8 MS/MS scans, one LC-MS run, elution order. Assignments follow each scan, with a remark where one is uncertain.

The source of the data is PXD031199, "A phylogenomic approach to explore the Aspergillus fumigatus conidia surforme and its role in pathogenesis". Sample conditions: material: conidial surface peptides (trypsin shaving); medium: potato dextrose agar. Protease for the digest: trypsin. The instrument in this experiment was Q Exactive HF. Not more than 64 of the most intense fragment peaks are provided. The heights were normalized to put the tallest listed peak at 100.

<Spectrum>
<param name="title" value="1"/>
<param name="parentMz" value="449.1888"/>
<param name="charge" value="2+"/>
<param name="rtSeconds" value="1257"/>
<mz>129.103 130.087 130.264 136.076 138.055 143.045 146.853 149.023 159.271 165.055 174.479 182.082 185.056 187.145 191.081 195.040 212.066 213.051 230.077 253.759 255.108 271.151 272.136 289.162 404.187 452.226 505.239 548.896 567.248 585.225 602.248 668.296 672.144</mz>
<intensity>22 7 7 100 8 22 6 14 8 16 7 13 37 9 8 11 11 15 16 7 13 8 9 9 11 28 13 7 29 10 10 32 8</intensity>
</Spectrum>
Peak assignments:
imm(Y): 136.076
y1: 182.082
b2-H2O: 212.066
b2-NH3: 213.051
b2: 230.077
internal RN: 271.151
internal DR: 272.136
y3: 452.226
y4: 567.248
b5-NH3: 585.225
b5: 602.248
y5: 668.296
Interpretation: DNTDRNY
Confidence in the match: very high
Formula: C35H52N12O16 | Matched intensity: 53%

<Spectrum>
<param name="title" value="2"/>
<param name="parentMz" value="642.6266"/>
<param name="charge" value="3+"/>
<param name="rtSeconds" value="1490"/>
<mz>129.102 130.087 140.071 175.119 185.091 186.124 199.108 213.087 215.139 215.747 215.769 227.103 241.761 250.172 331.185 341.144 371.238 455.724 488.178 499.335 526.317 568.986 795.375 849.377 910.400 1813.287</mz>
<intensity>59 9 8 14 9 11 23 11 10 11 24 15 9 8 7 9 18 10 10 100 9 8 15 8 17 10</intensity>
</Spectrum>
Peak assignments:
y1: 175.119
a2: 199.108
b2: 227.103
b3: 341.144
b4: 488.178
y7: 795.375
y8: 910.400
Interpretation: PENM[Oxidation]ITGKEDASNNYAR
Confidence in the match: high
Formula: C78H124N24O31S | Matched intensity: 23%

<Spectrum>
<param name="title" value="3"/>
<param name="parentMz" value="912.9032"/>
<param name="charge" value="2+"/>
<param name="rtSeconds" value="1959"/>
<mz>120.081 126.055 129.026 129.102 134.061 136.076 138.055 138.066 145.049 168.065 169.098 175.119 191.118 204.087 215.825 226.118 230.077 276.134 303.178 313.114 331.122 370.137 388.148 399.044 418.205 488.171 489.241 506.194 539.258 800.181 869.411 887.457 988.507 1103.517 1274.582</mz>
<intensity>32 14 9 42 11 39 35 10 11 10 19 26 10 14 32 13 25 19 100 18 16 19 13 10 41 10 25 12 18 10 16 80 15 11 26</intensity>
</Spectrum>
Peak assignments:
imm(Y): 136.076
y1: 175.119
b2: 230.077
y3: 303.178
b3-H2O: 313.114
b3: 331.122
b4-H2O: 370.137
b4: 388.148
y4: 418.205
y5: 489.241
y9: 887.457
y10: 988.507
y11: 1103.517
y13: 1274.582
Interpretation: DNTGYGNDTPSTLAN[Deamidated]GAR
Confidence in the match: very high
Formula: C73H113N23O32 | Matched intensity: 56%

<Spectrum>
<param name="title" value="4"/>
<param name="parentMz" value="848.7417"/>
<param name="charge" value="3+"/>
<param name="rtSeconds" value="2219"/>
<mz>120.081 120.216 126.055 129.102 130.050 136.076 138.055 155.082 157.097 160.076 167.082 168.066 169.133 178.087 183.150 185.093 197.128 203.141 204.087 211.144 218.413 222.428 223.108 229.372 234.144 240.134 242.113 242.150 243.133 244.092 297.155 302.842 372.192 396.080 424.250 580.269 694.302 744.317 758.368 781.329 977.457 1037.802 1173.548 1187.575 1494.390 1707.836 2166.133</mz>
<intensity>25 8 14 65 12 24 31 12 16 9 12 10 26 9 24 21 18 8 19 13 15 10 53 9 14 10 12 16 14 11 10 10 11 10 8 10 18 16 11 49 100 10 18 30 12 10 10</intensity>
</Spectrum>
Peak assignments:
y1-H2O: 129.102
y2: 234.144
b3: 242.150
y6: 580.269
y8: 694.302
b8: 758.368
y9: 781.329
y11: 977.457
b12: 1173.548
y13: 1187.575
Interpretation: GAIEGKSDATENPSPIPVSGGGSSDSK
Confidence in the match: high
Formula: C104H170N30O44 | Matched intensity: 37%

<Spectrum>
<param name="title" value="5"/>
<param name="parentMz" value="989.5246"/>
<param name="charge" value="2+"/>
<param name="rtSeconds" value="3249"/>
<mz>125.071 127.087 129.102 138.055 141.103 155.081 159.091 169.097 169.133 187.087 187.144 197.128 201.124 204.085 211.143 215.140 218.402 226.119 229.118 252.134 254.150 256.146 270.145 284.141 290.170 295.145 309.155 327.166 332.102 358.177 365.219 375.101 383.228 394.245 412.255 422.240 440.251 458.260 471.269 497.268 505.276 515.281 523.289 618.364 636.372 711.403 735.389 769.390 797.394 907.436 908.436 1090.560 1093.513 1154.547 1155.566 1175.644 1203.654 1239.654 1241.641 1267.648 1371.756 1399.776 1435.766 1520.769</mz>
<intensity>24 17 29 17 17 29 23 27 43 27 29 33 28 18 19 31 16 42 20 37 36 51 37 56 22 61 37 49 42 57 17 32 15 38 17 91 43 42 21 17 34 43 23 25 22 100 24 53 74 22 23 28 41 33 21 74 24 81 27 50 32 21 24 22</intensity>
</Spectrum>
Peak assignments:
b3: 226.119
internal PAT-H2O: 252.134
internal PVG: 254.150
internal PAT: 270.145
y3: 290.170
internal TGAP: 327.166
internal PIM[Oxidation]: 358.177
internal PATL: 383.228
internal PVGPA: 422.240
y5-H2O: 440.251
y5: 458.260
y6-H2O: 497.268
y6: 515.281
internal PVGPAT: 523.289
y8: 711.403
a9: 769.390
b9: 797.394
b12-CH4SO: 1090.560
b12: 1154.547
b13-CH4SO: 1203.654
a13: 1239.654
b13: 1267.648
b15-CH4SO: 1399.776
b16: 1520.769
Interpretation: GAPARDTGAPIM[Oxidation]IPVGPATLG
Confidence in the match: high
Formula: C86H144N24O27S | Matched intensity: 47%

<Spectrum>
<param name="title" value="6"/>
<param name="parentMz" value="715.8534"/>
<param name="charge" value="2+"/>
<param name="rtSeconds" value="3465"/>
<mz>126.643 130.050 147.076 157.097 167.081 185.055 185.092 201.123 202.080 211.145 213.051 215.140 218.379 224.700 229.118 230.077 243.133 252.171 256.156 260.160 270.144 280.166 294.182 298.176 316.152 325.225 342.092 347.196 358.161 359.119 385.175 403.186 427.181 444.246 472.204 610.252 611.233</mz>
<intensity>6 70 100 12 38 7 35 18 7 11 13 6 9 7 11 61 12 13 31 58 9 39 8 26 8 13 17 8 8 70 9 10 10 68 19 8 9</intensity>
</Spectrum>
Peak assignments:
y1-NH3: 130.050
y1: 147.076
internal PS-CO: 157.097
internal PS-H2O: 167.081
internal PS: 185.092
internal LS: 201.123
a2: 202.080
internal LP: 211.145
b2-NH3: 213.051
internal ID: 229.118
b2: 230.077
y2-NH3: 243.133
y2: 260.160
internal LPS-H2O: 280.166
internal LPS: 298.176
internal SID: 316.152
b3-NH3: 342.092
y3: 347.196
internal DEL: 358.161
b3: 359.119
y4: 444.246
b4: 472.204
Interpretation: NDELSSIDLPSLQ
Confidence in the match: very high
Formula: C60H99N15O25 | Matched intensity: 82%

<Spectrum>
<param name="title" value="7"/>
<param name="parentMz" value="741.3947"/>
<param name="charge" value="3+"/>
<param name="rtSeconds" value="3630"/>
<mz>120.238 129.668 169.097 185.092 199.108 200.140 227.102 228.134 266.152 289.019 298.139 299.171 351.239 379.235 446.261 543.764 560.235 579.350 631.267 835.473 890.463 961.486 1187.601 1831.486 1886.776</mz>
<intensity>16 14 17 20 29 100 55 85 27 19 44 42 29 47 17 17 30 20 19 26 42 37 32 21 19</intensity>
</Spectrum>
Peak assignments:
internal PA: 169.097
internal SP: 185.092
internal PE-CO: 199.108
a2: 200.140
internal PE: 227.102
b2: 228.134
internal PPA: 266.152
internal PEA: 298.139
b3: 299.171
internal PPAI: 379.235
y4: 446.261
internal PEFAD: 560.235
internal PPAILS: 579.350
b9: 835.473
y8: 890.463
y11: 1187.601
Interpretation: NLAASPPAILSPEAPEFADALK
Confidence in the match: high
Formula: C101H160N24O32 | Matched intensity: 77%

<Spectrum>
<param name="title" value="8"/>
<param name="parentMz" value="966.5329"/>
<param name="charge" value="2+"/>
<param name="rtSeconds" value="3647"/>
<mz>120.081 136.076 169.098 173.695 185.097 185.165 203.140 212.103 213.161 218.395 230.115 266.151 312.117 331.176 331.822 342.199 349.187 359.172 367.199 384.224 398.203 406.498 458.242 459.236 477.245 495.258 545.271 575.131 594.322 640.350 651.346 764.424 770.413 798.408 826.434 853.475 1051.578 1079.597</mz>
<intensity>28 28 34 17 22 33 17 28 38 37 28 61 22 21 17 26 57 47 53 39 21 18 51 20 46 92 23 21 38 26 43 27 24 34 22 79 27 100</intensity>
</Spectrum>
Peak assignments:
imm(F): 120.081
b2: 169.098
y2: 203.140
internal PGG: 212.103
internal PPA: 266.151
internal PGGF: 359.172
internal PPAT: 367.199
internal PATQ: 398.203
internal PGGFV: 458.242
internal PPATQ: 495.258
internal PGGFVS: 545.271
b7: 640.350
b9: 826.434
y9: 853.475
b12: 1079.597
Interpretation: APLPGGFVSGPVPPATQVGIA
Confidence in the match: moderate